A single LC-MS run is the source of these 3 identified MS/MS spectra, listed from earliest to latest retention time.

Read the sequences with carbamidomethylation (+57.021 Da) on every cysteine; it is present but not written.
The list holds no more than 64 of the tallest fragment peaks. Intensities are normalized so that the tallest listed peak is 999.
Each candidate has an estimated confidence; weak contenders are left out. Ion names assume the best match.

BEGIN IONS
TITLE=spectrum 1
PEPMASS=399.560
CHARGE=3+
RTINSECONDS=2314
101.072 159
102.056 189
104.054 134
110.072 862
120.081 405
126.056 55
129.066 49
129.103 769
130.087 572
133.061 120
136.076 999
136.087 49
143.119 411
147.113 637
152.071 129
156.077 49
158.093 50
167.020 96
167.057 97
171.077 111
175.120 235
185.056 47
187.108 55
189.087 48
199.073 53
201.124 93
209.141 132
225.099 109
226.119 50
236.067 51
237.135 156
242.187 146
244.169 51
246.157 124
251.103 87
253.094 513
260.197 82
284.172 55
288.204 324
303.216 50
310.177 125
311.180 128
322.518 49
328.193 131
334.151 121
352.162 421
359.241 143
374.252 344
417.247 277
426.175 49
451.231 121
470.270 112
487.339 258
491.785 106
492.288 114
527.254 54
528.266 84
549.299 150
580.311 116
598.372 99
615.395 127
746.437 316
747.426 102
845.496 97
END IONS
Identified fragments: y1 +K (147.113), y2 +R (303.216), y3 +A (374.252), y4 +L (487.339), y4 2+ (244.169), y5 +Q (615.395), y6 +M (746.437), y7 +V (845.496), y8 2+ +H (491.785), y8 3+ (328.193), y9 2+ +D (549.299), b3 +VDH (352.162), b4 +V (451.231), b4 2+ (226.119), y1-H2O (129.103), y1-NH3 (130.087), y5-NH3 (598.372), b3-H2O (334.151), a2 (187.108), Q immonium (101.072), M immonium (104.054), H immonium (110.072), y8 2+ isotope (492.288)
Putative peptide: VDHVMQLARK - 99%

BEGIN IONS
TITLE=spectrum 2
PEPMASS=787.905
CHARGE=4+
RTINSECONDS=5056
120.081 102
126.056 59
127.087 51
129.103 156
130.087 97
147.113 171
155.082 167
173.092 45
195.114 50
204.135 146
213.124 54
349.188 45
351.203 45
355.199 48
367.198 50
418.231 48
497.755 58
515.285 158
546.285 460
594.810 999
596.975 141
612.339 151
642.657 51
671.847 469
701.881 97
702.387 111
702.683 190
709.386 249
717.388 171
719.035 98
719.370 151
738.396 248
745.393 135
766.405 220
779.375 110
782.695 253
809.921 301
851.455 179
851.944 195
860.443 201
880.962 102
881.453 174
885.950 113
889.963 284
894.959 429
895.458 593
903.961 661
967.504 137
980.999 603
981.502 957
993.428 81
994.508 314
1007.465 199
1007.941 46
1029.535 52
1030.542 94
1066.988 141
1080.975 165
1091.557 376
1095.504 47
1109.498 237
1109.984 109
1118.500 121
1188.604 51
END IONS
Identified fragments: y1 +K (147.113), y4 +PSS (418.231), y5 +P (515.285), y6 +P (612.339), y7 +P (709.386), y7 2+ (355.199), y8 +G (766.405), y10 +PM (994.508), y10 2+ (497.755), y11 +P (1091.557), y11 2+ (546.285), y12 +P (1188.604), y12 2+ (594.810), y14 2+ +PG (671.847), b7 (738.396), b14 2+ (701.881), b15 2+ +S (745.393), b16 2+ +E (809.921), b17 2+ +T (860.443), b18 2+ +S (903.961), b20 2+ +PG (980.999), b21 2+ +P (1029.535), b22 3+ +P (719.035), y1-H2O (129.103), y1-NH3 (130.087), b17-NH3 2+ (851.944), b18-H2O 2+ (894.959), b18-NH3 2+ (895.458), internal PG-CO (127.087), internal PG (155.082), internal PP (195.114), internal PGPP (349.188), b14 2+ isotope (702.387), b22 3+ isotope (719.370), b20 2+ isotope (981.502)
Putative peptide: RVAAPQDGSPRVPASETSPGPPPMGPPPPSSK - 90%

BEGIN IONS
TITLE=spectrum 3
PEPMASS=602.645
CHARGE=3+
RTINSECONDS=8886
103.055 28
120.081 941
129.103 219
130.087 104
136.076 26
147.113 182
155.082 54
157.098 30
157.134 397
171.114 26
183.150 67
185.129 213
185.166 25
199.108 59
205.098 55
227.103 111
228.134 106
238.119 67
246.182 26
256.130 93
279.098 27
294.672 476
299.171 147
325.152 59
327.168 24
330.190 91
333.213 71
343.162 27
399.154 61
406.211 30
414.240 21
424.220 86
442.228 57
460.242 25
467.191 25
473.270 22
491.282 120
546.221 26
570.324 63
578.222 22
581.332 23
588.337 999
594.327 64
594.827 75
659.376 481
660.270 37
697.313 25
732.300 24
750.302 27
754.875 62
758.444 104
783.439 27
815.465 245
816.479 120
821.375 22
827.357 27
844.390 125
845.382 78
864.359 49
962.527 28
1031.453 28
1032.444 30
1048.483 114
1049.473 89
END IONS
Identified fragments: y1 +K (147.113), y2 +V (246.182), y3 +S (333.213), y5 +GT (491.282), y6 +P (588.337), y6 2+ (294.672), y7 +A (659.376), y7 2+ (330.190), y8 +V (758.444), y9 +G (815.465), y10 +F (962.527), b2 +AI (185.129), b3 +N (299.171), b7 (697.313), b8 +F (844.390), b10 +FG (1048.483), y1-H2O (129.103), y1-NH3 (130.087), y5-H2O (473.270), y6-H2O (570.324), b8-NH3 (827.357), b10-NH3 (1031.453), a2 (157.134), internal PG (155.082), internal GV (157.098), internal VA (171.114), internal PE-CO (199.108), internal GF (205.098), internal PE (227.103), internal IN (228.134), internal PGT-H2O (238.119), internal PGT (256.130), internal APGT (327.168), internal PGTS (343.162), internal PEN[Deamidated]G (399.154), internal PGTSV (442.228), internal N[Deamidated]GFF (467.191), internal PEN[Deamidated]GF (546.221), F immonium (120.081)
Putative peptide: AINPEN[Deamidated]GFFGVAPGTSVK - 98%

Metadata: Derived from Homo sapiens. Sample details: method: Q Exactive, LC-MS/MS. Protein cleavage by trypsin. Fragmentation: HCD.